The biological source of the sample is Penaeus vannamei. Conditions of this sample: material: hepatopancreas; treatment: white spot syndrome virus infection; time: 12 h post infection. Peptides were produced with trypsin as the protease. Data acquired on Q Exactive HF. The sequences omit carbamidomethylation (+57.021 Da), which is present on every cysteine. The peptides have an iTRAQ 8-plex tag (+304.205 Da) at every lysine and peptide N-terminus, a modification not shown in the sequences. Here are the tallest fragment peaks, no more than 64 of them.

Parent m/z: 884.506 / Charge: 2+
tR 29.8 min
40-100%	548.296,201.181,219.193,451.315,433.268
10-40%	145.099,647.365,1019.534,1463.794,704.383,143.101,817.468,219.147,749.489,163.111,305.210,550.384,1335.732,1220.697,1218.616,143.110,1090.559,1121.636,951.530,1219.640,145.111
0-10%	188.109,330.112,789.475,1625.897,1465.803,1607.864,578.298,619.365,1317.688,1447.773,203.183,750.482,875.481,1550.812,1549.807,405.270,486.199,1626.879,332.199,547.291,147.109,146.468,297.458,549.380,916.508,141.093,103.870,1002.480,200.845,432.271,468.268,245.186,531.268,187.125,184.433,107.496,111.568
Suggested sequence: QDVGLSDAQVK
Probability correct: 99%
Mods: only the fixed ones
Monoisotopic mass: 1766.9988 Da
Intensity explained: 48%
Cleavages seen: 9 of 10
Precursor neutral mass: 1766.997 Da
Residues whose order the peaks leave open: S6-D7
Annotated peaks: b2 548.296, y1 451.315, b1 433.268, b3 647.365, b7 1019.534, b4 704.383, b5 817.468, cleaved tag 305.210, y2 550.384, y10 1335.732, y9 1220.697, b9 1218.616, b8 1090.559, y8 1121.636, y6 951.530, a5 789.475, a3 619.365, b10 1317.688, a1 405.270, b2-17 531.268